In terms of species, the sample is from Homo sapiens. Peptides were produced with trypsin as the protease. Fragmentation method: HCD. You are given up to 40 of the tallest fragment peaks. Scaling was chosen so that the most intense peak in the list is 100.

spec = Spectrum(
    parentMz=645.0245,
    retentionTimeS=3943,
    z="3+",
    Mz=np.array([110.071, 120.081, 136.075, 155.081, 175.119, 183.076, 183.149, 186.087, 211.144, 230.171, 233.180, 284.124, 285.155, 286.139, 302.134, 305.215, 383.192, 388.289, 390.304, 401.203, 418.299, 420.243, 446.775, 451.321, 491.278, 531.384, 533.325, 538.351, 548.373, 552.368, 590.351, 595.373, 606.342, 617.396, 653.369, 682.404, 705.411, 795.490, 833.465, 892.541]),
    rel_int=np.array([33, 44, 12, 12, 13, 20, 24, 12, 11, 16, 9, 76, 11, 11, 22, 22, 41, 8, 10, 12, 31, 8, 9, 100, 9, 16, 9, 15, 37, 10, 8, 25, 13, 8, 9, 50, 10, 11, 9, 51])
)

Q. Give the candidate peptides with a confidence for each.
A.
1) (ac)-SATVVDAVNAAPLSGSK(tmtpro): firm

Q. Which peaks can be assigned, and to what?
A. {"183.08": "b2-H2O", "183.15": "internal PL-CO", "186.09": "internal NA", "211.14": "internal PL", "284.12": "b3-H2O", "285.16": "internal AVN", "286.14": "internal VDA", "302.13": "b3", "305.22": "cleaved tag", "383.19": "b4-H2O", "401.20": "b4", "446.78": "y6²⁺", "451.32": "y1", "538.35": "y2", "595.37": "y3", "682.40": "y4", "795.49": "y5", "892.54": "y6"}

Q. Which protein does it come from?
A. Pre-mRNA-splicing factor SLU7 (SLU7, O95391), residues 2 to 18.

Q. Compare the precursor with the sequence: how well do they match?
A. Calc. m/z 645.0236, error +1.5 ppm.

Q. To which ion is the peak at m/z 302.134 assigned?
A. Peak m/z 302.134 -> b3: the first 3 residues (SAT), charge 1+.

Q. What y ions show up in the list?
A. y1, y2, y3, y4, y5 and y6.